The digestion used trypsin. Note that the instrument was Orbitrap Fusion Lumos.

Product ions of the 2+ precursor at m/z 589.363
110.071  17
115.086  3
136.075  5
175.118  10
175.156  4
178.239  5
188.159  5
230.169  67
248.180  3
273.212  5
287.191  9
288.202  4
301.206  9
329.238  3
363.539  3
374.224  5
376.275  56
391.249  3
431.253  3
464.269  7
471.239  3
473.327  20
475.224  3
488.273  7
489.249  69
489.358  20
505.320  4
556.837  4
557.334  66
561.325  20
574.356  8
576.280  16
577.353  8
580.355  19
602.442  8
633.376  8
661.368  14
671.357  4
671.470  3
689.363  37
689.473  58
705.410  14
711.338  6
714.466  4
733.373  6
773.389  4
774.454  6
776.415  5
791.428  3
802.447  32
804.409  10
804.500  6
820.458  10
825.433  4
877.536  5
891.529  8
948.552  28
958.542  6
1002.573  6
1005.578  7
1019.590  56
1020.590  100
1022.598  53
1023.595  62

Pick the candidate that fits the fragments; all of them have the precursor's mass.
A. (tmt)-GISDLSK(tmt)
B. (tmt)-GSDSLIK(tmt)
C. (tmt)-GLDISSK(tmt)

Answer: B
Ion types: b and y; matched: 4 for A, 12 for B and 4 for C.

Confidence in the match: 99%
What each peak is: 230.169 cleaved tag | 287.191 b(1) | 374.224 b(2) | 376.275 y(1) | 471.239 b(3)-H2O | 489.249 b(3) | 489.358 y(2) | 576.280 b(4) | 580.355 precursor-H2O^2 | 602.442 y(3) | 661.368 a(5) | 671.357 b(5)-H2O | 671.470 y(4)-H2O | 689.363 b(5) | 689.473 y(4) | 774.454 a(6) | 802.447 b(6) | 804.500 y(5) | 891.529 y(6)